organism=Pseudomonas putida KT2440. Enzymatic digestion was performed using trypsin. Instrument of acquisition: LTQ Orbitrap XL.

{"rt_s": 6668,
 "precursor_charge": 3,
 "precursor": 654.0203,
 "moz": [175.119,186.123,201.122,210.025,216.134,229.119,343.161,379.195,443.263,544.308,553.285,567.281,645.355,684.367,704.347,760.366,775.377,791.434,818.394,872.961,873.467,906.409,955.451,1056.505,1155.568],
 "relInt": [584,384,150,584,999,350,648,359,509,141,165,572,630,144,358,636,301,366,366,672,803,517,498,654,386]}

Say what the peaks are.
175.12 [y1], 201.12 [int(VT)], 216.13 [b2], 379.20 [b3], 684.37 [y12++], 704.35 [y6], 791.43 [y14++], 818.39 [y7], 872.96 [y15++], 873.47 [y15++ 13C], 955.45 [y8], 1056.51 [y9], 1155.57 [y10]

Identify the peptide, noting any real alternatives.
SKYTIVIVTHNMQQAAR [0.99]

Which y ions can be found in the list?
y1, y6, y7, y8, y9, y10, y12, y14 and y15.

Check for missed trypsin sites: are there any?
1 left uncut: after K2.

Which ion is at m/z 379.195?
The peak at m/z 379.195 belongs to b3, i.e. the first 3 residues (SKY), charge 1+.

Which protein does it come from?
Phosphate import ATP-binding protein PstB 2 (pstB2, Q88C57), residues 221 to 237.